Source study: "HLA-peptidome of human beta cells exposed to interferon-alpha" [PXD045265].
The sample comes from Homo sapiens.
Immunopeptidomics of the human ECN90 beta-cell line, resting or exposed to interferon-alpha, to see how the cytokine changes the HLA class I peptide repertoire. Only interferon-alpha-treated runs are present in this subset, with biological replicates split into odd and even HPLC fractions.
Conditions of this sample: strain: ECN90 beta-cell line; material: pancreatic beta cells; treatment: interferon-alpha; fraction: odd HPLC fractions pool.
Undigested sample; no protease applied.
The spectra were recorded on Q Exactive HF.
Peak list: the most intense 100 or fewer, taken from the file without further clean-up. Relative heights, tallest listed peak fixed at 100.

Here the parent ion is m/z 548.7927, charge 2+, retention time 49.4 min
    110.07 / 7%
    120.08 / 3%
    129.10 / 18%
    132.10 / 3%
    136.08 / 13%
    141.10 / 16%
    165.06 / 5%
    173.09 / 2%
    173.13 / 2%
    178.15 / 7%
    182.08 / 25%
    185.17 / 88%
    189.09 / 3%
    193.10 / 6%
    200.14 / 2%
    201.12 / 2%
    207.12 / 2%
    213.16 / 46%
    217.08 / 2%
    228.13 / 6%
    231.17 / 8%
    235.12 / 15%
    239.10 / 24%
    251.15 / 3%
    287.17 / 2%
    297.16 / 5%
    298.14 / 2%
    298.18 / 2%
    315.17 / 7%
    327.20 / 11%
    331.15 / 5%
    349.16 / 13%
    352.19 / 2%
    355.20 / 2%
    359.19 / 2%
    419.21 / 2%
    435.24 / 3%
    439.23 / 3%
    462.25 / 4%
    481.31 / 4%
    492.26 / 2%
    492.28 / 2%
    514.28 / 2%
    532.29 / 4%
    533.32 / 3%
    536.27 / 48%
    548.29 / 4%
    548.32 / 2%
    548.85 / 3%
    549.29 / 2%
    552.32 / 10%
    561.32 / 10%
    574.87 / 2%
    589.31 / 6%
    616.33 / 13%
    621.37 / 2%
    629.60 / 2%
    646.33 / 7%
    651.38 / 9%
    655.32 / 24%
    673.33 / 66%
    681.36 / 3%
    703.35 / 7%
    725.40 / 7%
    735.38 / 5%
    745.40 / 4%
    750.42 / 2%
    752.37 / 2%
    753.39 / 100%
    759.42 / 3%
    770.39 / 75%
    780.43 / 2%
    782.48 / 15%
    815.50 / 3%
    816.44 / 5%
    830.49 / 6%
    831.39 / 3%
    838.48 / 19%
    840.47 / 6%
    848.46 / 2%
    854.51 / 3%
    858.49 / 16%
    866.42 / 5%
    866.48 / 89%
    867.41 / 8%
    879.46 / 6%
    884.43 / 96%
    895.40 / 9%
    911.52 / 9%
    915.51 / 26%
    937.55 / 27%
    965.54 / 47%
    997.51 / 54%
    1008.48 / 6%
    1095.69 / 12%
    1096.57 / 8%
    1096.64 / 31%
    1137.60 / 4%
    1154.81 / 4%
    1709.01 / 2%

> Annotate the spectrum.
182.08 [y1]; 239.10 [y2]; 352.19 [y3]; 536.27 [y5]; 673.33 [y6]; 770.39 [y7]; 884.43 [y8]; 997.51 [y9]; 213.16 [b2]; 327.20 [b3]; 561.32 [b5]; 745.40 [b7]; 858.49 [b8]; 915.51 [b9]; 655.32 [y6-H2O]; 752.37 [y7-H2O]; 866.42 [y8-H2O]; 867.41 [y8-NH3]; 840.47 [b8-H2O]; 185.17 [a2]; 533.32 [a5]; 830.49 [a8]; 173.13 [SL-CO internal]; 200.14 [LN-CO internal]; 201.12 [SL internal]; 207.12 [PH-CO internal]; 228.13 [LN internal]; 235.12 [PH internal]; 298.18 [PSL internal]; 349.16 [NPH internal]; 355.20 [PSLG internal]; 419.21 [PHPS internal]; 435.24 [HPSL internal]; 462.25 [LNPH internal]; 532.29 [PHPSL internal]; 589.31 [PHPSLG internal]; 110.07 [imm. H]; 136.08 [imm. Y]

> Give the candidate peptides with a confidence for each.
VLNPHPSLGY (prob. 0.99)
Likely also present: SEEETRVVF (2+), giving 217.08 [b2]; 621.37 [y5]; 750.42 [y6]; 831.39 [b7]; 879.46 [y7]